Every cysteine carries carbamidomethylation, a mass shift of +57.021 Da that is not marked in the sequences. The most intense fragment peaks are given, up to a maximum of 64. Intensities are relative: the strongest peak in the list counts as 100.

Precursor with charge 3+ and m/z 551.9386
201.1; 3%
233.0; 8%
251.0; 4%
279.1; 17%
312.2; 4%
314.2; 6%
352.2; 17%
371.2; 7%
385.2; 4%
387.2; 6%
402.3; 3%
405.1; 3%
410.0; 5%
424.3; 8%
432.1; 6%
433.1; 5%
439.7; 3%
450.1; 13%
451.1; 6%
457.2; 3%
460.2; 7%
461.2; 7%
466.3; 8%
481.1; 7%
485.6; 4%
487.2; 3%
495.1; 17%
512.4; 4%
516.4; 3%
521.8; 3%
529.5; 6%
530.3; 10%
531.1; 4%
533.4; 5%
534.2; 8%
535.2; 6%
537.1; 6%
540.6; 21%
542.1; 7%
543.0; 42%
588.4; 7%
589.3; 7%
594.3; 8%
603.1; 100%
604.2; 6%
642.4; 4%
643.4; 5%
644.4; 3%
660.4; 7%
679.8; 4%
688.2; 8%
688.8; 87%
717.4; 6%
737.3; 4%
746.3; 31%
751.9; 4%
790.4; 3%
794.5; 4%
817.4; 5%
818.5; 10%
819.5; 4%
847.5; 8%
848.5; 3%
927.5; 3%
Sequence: YDGNPFLPHEVHTK (90%)
Elemental formula: C76H108N20O22; Theoretical neutral mass: 1652.7947 Da; Error: -0.4 ppm; Share of listed intensity explained: 48%; Bonds covered: 5 of 13; Source protein: 2-oxoglutarate ferredoxin oxidoreductase subunit alpha (HNR31_003389, A0A7V9Z9W7); Species: Thermaerobacillus caldiproteolyticus; Residues whose order the peaks leave open: G3-N4, P5-L7, P8-V11, H12-K14
Interpreted peaks: {"a2": 251.0, "b2": 279.1, "y3": 385.2, "y7^2+": 424.3, "b4-18": 432.1, "b4": 450.1, "y4-18": 466.3, "b5-17": 530.3, "y10-17^2+ or y10-18^2+": 594.3, "y10^2+": 603.1, "y12^2+": 688.8, "y13^2+": 746.3, "y7": 847.5, "y7 13C": 848.5}

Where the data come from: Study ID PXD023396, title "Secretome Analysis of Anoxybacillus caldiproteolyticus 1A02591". Source organism: Thermaerobacillus caldiproteolyticus. Conditions of this sample: strain: 1A02591; material: culture supernatant (secretome); medium: casein medium (0.3% casein, 0.2% yeast extract, artificial seawater, pH 7.5); time: 12 h growth at 55°C; extract: TCA/acetone precipitated proteins, trypsin digest; genome: JAEILW000000000. Digestion protease: trypsin. The instrument in this experiment was LTQ Orbitrap Elite; ions were fragmented by CID. The fragment scans are low resolution (about ±0.5 m/z).